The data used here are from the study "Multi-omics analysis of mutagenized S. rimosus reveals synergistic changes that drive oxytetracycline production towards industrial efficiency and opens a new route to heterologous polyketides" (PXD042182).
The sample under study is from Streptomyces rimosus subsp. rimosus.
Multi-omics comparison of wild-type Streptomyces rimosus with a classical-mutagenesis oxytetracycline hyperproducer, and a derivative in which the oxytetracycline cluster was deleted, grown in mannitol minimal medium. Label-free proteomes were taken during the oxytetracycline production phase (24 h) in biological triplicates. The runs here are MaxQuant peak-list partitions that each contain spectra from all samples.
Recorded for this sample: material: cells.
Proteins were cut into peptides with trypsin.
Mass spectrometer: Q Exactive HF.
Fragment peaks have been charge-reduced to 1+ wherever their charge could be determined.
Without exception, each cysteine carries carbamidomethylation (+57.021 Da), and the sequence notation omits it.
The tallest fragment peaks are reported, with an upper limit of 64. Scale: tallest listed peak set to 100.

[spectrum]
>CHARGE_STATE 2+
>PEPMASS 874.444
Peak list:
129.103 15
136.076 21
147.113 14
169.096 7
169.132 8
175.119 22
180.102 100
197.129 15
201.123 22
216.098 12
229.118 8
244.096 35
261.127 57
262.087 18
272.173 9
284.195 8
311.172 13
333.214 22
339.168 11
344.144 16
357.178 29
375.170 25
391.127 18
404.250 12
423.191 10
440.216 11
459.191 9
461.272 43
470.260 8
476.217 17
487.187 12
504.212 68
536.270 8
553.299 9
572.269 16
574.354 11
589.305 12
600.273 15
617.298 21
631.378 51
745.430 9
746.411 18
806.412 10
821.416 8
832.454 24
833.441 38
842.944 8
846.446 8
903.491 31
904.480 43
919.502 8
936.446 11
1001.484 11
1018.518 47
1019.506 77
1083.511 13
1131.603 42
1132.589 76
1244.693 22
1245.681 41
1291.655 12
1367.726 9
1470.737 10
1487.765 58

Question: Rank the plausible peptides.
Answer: LM(+15.99)NELLDASNGLGASVK [secure]

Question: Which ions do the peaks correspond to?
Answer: 504.212 = b4 | 1487.765 = y15 | 261.127 = b2 | 631.378 = y7 | 1018.518 = y11 | 461.272 = y5 | 1131.603 = y12 | 903.491 = y10 | 357.178 = NEL internal | 375.170 = b3 | 832.454 = y9 | 333.214 = y3 | 1244.693 = y13 | 201.123 = LD-CO internal | 617.298 = b5 | 391.127 = M(+15.99)NE internal | 262.087 = M(+15.99)N internal | 476.217 = a4 | 129.103 = y1-H2O | 197.129 = b2-CH4SO | 600.273 = b5-NH3 | 147.113 = y1 | 311.172 = b3-CH4SO | 487.187 = b4-NH3 | 216.098 = GAS internal | 589.305 = a5 | 404.250 = y4 | 574.354 = y6 | 1001.484 = y11-NH3 | 339.168 = NEL-H2O internal | 440.216 = b4-CH4SO | 1470.737 = y15-NH3 | 553.299 = b5-CH4SO | 229.118 = LD internal | 470.260 = NELL internal

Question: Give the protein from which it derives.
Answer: Small ribosomal subunit protein uS7 (rpsG, A0ABY3Z3I8), residues 120 to 136.